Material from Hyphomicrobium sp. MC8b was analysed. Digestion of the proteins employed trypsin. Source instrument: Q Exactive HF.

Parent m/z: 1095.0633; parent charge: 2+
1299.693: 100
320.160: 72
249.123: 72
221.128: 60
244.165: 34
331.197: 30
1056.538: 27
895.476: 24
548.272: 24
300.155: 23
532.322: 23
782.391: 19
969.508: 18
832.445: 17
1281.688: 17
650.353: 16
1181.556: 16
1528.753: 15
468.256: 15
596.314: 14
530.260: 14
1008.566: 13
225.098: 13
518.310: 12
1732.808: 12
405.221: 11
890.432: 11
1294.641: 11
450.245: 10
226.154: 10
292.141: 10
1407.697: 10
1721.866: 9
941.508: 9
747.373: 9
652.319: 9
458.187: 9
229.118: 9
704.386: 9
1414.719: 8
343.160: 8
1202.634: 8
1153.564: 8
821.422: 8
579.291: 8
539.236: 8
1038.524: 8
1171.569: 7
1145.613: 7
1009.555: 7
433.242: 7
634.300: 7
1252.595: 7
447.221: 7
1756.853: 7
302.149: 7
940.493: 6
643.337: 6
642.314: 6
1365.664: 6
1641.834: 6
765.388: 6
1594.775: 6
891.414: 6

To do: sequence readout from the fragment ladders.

Precursor m/z 1095.0633 at 2+ works out to 2188.112 Da neutral mass.

Start at 19.018 (water plus a proton) and follow the y series from the C-terminus:
y2 244.165: +225.147 = a gap (could be K + P, in either order)
y3 331.197: +87.032 = S
y4 468.256: +137.059 = H
y5 596.314: +128.058 = Q
y6 782.391: +186.077 = W
y7 895.476: +113.085 = L/I
y8 1008.566: +113.090 = L/I
y9 1145.613: +137.047 = H
y10 1202.634: +57.021 = G
y11 1299.693: +97.059 = P
y12 1414.719: +115.026 = D
y13 1528.753: +114.034 = N
y14 1641.834: +113.081 = L/I
y15 1756.853: +115.019 = D
From the final y ion to the whole peptide (MH+): 432.27 = a stretch that the mass alone does not identify

We read the b series from the N-terminus, starting from a proton (1.007):
b2 249.123: +248.116 = a gap (could be F + T, in either order)
b3 320.160: +71.037 = A
b4 433.242: +113.082 = L/I
b5 548.272: +115.030 = D
b? 890.432: +342.160 = a stretch that the mass alone does not identify
b? 1181.556: +291.124 = a gap (could be Q + Y, in either order)
b? 1294.641: +113.085 = L/I
b? 1721.866: +427.225 = a stretch that the mass alone does not identify

Reading, N- to C-terminus: [gap 248.116]ALDLNDPGHLLWQHS[gap 225.147] (unresolved stretches are given as masses). Read L as L or I.

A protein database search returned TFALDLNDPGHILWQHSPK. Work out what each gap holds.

TF accounts for the 248.116 gap (calc. 248.116).
PK accounts for the 225.147 gap (calc. 225.148).
Total: 2188.107 Da calculated, 2188.112 Da from the precursor.

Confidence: 99%
Fragment ions:
ion	m/z
y11	1299.693
b3	320.160
b2	249.123
a2	221.128
y2	244.165
y3	331.197
y7	895.476
b5	548.272
internal ALD	300.155
y6	782.391
y11-18	1281.688
y11(2+)	650.353
b11	1181.556
y13	1528.753
y4	468.256
y5	596.314
b5-18	530.260
y8	1008.566
internal HS	225.098
internal PGHIL	518.310
internal PGHI	405.221
b8	890.432
b12	1294.641
y4-18	450.245
y2-18	226.154
internal PGH	292.141
b15	1721.866
internal DLND	458.187
internal LD	229.118
internal PGHILW	704.386
y12	1414.719
internal DLN	343.160
y10	1202.634
a11	1153.564
y14(2+)	821.422
y5-17	579.291
internal WQHS	539.236
y9	1145.613
b4	433.242
internal FALD	447.221
y15	1756.853
b3-18	302.149
b6-18	643.337
y14	1641.834